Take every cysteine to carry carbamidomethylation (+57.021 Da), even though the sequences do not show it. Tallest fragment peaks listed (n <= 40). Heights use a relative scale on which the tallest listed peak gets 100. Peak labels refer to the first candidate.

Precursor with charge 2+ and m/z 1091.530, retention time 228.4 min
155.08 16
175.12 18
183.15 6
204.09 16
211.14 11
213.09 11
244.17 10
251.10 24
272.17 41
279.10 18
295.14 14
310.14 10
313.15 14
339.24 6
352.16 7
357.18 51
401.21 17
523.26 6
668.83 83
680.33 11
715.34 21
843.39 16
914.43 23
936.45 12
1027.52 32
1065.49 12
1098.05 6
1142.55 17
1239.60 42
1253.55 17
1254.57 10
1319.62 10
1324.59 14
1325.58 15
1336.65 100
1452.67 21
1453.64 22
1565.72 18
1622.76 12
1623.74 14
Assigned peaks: 175.12 -> y1 +R, 272.17 -> y2 +P, 401.21 -> y3 +E, 715.34 -> y6 +AQD, 843.39 -> y7 +Q, 914.43 -> y8 +A, 1027.52 -> y9 +L, 1142.55 -> y10 +D, 1239.60 -> y11 +P, 1336.65 -> y12 +P, 668.83 -> y12 2+, 1319.62 -> y12-NH3, 155.08 -> GP internal, 213.09 -> PD internal, 295.14 -> PSQ-H2O internal, 310.14 -> PPD internal, 313.15 -> PSQ internal
Peptide: YAQLGPSQPPDLAQAQDEPR with an M+1 precursor
How sure: moderate
Not ruled out: YAQ[Deamidated]LGPSQPPDLAQAQDEPR (very weak); YAQLGPSQ[Deamidated]PPDLAQAQDEPR (very weak)
Organism: Homo sapiens | Measured neutral mass: 2181.045 Da (M+1 peak)

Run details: Species of origin: Homo sapiens. Sample conditions: material: colon mucosa biopsy (sigmoid); clinical group: ulcerative colitis (non-inflamed tissue); method: nanoLC C18, Q Exactive Plus, positive DDA, label-free. For these spectra the fragmentation method was HCD.